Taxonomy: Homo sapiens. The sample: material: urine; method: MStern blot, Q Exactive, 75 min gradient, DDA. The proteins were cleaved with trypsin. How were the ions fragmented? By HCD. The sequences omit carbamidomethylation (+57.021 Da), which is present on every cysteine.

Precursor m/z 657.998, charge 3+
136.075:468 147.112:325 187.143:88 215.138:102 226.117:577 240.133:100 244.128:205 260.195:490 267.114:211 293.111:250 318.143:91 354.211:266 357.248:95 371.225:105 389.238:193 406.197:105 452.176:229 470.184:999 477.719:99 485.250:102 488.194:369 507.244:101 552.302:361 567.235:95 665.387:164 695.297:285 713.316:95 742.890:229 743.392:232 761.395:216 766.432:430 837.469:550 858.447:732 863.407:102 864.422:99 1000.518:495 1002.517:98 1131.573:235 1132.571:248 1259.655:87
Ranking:
#1 EDKDPQKMYATIYELK (confidence 0.99)
PTMs: none; Molecular formula: C88H138N20O29S; Share of listed intensity explained: 81%; From protein: Neutrophil gelatinase-associated lipocalin (LCN2, P80188); Position in protein: 64-79; Observed mass: 1970.972 Da
Assignments: 136.075: immonium Y, 147.112: y1, 187.143: internal-TI-CO, 215.138: internal-TI, 226.117: internal-PQ, 244.128: internal-DK, 260.195: y2, 293.111: internal-YE, 354.211: internal-PQK, 371.225: y3-H2O, 389.238: y3, 406.197: internal-IYE, 470.184: b4-H2O, 477.719: b8-H2O 2+, 485.250: internal-PQKM, 488.194: b4, 507.244: internal-TIYE, 552.302: y4, 567.235: b5-H2O, 665.387: y5, 695.297: b6-H2O, 713.316: b6, 742.890: y12 2+, 743.392: y12 2+ isotope, 766.432: y6, 837.469: y7, 1000.518: y8, 1131.573: y9, 1132.571: y9 isotope, 1259.655: y10